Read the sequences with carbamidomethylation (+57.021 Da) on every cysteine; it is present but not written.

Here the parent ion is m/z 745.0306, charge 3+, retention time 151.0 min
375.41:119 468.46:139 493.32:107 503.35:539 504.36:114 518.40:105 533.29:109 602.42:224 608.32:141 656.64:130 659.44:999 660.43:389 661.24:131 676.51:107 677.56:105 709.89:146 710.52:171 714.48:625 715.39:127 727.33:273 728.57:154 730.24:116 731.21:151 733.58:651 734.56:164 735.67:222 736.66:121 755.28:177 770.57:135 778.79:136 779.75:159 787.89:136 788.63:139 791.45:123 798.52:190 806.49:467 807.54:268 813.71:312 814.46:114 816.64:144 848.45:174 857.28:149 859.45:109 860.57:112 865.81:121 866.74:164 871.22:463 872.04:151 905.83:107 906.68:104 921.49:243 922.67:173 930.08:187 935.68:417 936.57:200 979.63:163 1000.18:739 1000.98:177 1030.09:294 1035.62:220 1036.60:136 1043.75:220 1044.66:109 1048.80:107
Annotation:
375.41	y3 +VTR
503.35	y4 +Q
602.42	y5 +V
659.44	y6 +G
806.49	y7 +F
921.49	y8 +D
1035.62	y9 +N
518.40	y9(2+)
813.71	y14(2+)
871.22	y15(2+) +D
935.68	y16(2+) +E
1000.18	y17(2+) +E
1043.75	y18(2+) +S
493.32	b4
608.32	b5 +D
755.28	b6 +F
714.48	b12(2+)
787.89	b13(2+) +F
816.64	b14(2+) +G
930.08	b16(2+) +VQ
979.63	b17(2+) +V
1030.09	b18(2+) +T
727.33	a6
504.36	y4 iso1
660.43	y6 iso1
807.54	y7 iso1
922.67	y8 iso1
1036.60	y9 iso1
Rank 1: FSEEDFKTTLNDFGVQVTR, confident
Formula: C99H149N25O34; Calculated monoisotopic mass: 2232.0699 Da; Mass error: +0.0 ppm; Bond coverage: 15 of 18; Measured neutral mass: 2232.070 Da

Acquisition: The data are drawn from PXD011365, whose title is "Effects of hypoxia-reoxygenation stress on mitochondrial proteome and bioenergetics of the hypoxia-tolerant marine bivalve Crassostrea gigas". The biological material was derived from Magallana gigas. Conditions of this sample: material: gill mitochondria; extract: phosphoprotein-enriched mitochondrial proteins. The digesting enzyme was trypsin. The peptide ions were fragmented by CID. Expect fragment mass errors of up to 0.5 m/z.